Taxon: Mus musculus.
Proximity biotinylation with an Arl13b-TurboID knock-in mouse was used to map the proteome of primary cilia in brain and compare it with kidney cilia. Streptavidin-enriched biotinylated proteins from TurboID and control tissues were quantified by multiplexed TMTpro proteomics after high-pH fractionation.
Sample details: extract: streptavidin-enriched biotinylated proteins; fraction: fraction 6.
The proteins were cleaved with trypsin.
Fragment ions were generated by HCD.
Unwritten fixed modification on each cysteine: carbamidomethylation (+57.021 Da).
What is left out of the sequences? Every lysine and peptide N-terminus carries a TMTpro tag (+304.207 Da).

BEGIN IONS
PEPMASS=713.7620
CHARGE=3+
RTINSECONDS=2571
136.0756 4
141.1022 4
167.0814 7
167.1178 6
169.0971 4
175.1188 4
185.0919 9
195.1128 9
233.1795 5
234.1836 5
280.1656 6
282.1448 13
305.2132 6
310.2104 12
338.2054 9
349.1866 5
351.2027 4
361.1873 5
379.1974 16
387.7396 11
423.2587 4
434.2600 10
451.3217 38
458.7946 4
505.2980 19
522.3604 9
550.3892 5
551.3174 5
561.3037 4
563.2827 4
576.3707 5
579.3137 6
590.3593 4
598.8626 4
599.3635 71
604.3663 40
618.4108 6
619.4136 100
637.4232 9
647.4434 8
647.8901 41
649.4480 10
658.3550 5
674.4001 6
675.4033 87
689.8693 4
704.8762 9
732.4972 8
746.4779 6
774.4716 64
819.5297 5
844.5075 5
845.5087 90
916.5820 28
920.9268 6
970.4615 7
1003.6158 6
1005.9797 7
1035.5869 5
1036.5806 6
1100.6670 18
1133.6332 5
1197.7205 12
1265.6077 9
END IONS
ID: EAVAVAPPPSPSLPAK, probability 0.99
Calculated monoisotopic mass: 2138.2596 Da
Mass error: +2.1 ppm
Intensity explained: 81%
Backbone bonds with an ion: 15 of 15
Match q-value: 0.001
Source protein: Low-density lipoprotein receptor-related protein 2 (Lrp2, A2ARV4)
Precursor neutral mass: 2138.264 Da
Interpreted peaks: y1 at 451.3217, y2 at 522.3604, y3 at 619.4136, y3++ at 310.2104, y4 at 732.4972, y5 at 819.5297, y6 at 916.5820, y6++ at 458.7946, y7 at 1003.6158, y8 at 1100.6670, y9 at 1197.7205, y9++ at 599.3635, y10++ at 647.8901, b1 at 434.2600, b2 at 505.2980, b3 at 604.3663, b4 at 675.4033, b5 at 774.4716, b6 at 845.5087, y9-H2O++ at 590.3593, y11-H2O++ at 674.4001, y15-H2O++ at 844.5075, a3 at 576.3707, a5 at 746.4779, int. AP-CO at 141.1022, int. PS-H2O at 167.0814, int. PP-CO at 167.1178, int. AP at 169.0971, int. PS at 185.0919, int. PP at 195.1128, int. PPS at 282.1448, int. PPPS at 379.1974, int. PPPSPS at 563.2827, int. PPSPSL at 579.3137, cleaved tag at 305.2132